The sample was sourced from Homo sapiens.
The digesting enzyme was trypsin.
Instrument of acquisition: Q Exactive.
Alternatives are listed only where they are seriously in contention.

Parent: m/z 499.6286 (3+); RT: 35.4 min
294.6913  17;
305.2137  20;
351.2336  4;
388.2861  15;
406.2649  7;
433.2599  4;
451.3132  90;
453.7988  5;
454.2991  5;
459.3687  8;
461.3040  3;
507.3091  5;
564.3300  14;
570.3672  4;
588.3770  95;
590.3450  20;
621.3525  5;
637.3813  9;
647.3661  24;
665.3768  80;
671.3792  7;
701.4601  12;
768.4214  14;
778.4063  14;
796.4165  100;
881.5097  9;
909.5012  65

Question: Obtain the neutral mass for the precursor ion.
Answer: 1495.864 Da, i.e. (m/z − 1.00728) × 3.

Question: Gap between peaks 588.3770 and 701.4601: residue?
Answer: The interval measures 113.0831 and matches leucine or isoleucine (L/I), residue mass 113.0841.

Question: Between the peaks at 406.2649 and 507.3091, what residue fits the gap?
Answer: The distance between the peaks is 101.0442, which fits the residue mass of threonine (T), 101.0477.

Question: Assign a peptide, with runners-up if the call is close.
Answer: (+304.21)-TTGTMIHK(+304.21), firm, 99%

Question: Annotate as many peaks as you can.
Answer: 588.3770: y2; 294.6913: y2^2; 701.4601: y3; 351.2336: y3^2; 406.2649: b1; 507.3091: b2; 564.3300: b3; 665.3768: b4; 796.4165: b5; 909.5012: b6; 570.3672: y2-18; 647.3661: b4-18; 778.4063: b5-18; 637.3813: a4; 768.4214: a5; 881.5097: a6; 305.2137: intact tag